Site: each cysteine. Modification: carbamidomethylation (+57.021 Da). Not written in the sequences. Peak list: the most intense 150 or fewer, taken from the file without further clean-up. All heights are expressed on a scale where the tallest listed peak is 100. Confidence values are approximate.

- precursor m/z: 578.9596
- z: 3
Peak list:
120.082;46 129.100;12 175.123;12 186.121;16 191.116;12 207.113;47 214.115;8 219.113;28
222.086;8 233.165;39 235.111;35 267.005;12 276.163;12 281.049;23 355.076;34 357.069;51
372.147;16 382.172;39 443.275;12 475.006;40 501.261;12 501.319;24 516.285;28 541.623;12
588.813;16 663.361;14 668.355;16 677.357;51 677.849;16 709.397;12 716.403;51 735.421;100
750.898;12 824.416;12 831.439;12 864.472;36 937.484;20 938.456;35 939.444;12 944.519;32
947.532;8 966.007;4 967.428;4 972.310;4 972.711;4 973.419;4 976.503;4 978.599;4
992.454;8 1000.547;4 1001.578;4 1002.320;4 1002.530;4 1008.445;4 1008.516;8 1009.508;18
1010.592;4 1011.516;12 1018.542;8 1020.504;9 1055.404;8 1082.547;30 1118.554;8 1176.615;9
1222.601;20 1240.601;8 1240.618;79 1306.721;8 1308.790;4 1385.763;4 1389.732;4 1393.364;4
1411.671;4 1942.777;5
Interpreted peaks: 175.123 -> y1 +R, 501.319 -> y4 +QVV, 735.421 -> y6 +PH, 864.472 -> y7 +E, 1011.516 -> y8 +M(ox), 1082.547 -> y9 +A, 1240.618 -> y11 +GT, 677.357 -> y12^2+ +L, 750.898 -> y13^2+ +F, 235.111 -> b2 +AY, 382.172 -> b3 +F, 1176.615 -> y11-CH4SO, 1222.601 -> y11-H2O, 668.355 -> y12-H2O^2+, 207.113 -> a2, 120.082 -> imm F
Putative peptide: AYFLGTAM(ox)EPHQVVR (99%)
Chemical formula: C78H119N21O22S
Theoretical neutral mass: 1733.8559 Da
Error: +0.6 ppm
Stretches of unproven order: A1-Y2, G5-T6, P10-H11, Q12-V14

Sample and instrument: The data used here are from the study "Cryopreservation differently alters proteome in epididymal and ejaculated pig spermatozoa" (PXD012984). The sample comes from Sus scrofa domesticus. The sample: material: spermatozoa. Proteins were digested with trypsin. Instrument | TripleTOF 5600.